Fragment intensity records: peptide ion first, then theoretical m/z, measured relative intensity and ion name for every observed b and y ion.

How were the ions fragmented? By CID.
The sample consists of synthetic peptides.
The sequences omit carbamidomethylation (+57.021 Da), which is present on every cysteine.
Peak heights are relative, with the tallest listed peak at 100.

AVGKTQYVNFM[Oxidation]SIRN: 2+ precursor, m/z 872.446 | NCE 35
289.162 (rel. 7) y2+
356.229 (rel. 9) b4+
374.703 (rel. 2) b7++
402.246 (rel. 2) y3+
457.277 (rel. 11) b5+
481.259 (rel. 1) b9++
489.278 (rel. 16) y4+
498.750 (rel. 1) y8++
554.793 (rel. 3) b10++
585.336 (rel. 10) b6+
628.311 (rel. 4) b11++
636.313 (rel. 13) y5+
644.311 (rel. 6) y10++
671.827 (rel. 2) b12++
728.369 (rel. 4) b13++
748.399 (rel. 19) b7+
758.882 (rel. 63) y12++
783.382 (rel. 33) y6+
787.393 (rel. 64) y13++
806.419 (rel. 100) b14++
836.927 (rel. 7) y14++
847.467 (rel. 28) b8+
897.425 (rel. 44) y7+
961.510 (rel. 7) b9+
996.493 (rel. 37) y8+
1108.579 (rel. 8) b10+
1159.556 (rel. 32) y9+
1255.614 (rel. 9) b11+
1287.615 (rel. 23) y10+
1342.646 (rel. 2) b12+
1388.663 (rel. 35) y11+
1455.730 (rel. 8) b13+
1573.779 (rel. 1) y13+

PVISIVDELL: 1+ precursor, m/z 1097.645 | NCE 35
397.245 (rel. 3) b4+
510.329 (rel. 8) b5+
609.397 (rel. 13) b6+
701.408 (rel. 2) y6+
724.424 (rel. 13) b7+
788.440 (rel. 1) y7+
853.467 (rel. 58) b8+
901.524 (rel. 2) y8+
966.551 (rel. 100) b9+

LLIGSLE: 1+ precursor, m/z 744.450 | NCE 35
227.175 (rel. 4) b2+
261.145 (rel. 5) y2+
340.259 (rel. 5) b3+
348.177 (rel. 2) y3+
397.281 (rel. 6) b4+
405.198 (rel. 21) y4+
484.313 (rel. 60) b5+
518.282 (rel. 100) y5+
597.397 (rel. 96) b6+
631.366 (rel. 2) y6+

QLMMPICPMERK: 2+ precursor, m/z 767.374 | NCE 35
242.150 (rel. 6) b2+
303.214 (rel. 6) y2+
373.190 (rel. 21) b3+
504.231 (rel. 6) b4+
515.762 (rel. 18) y8++
581.282 (rel. 12) y9++
646.803 (rel. 18) y10++
660.350 (rel. 27) y5+
694.321 (rel. 18) b11++
703.345 (rel. 9) y11++
714.368 (rel. 6) b6+
820.380 (rel. 21) y6+
874.398 (rel. 3) b7+
933.464 (rel. 3) y7+
1030.517 (rel. 100) y8+
1161.558 (rel. 18) y9+
1292.598 (rel. 12) y10+

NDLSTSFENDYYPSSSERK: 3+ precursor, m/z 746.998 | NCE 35
230.077 (rel. 2) b2+
343.161 (rel. 11) b3+
395.706 (rel. 4) y7++
430.193 (rel. 4) b4+
477.238 (rel. 2) y8++
558.770 (rel. 2) y9++
616.283 (rel. 2) y10++
673.305 (rel. 4) y11++
693.353 (rel. 1) y6+
737.826 (rel. 5) y12++
811.360 (rel. 18) y13++
854.876 (rel. 24) y14++
905.400 (rel. 39) y15++
948.916 (rel. 100) y16++
1005.458 (rel. 46) y17++
1062.971 (rel. 3) y18++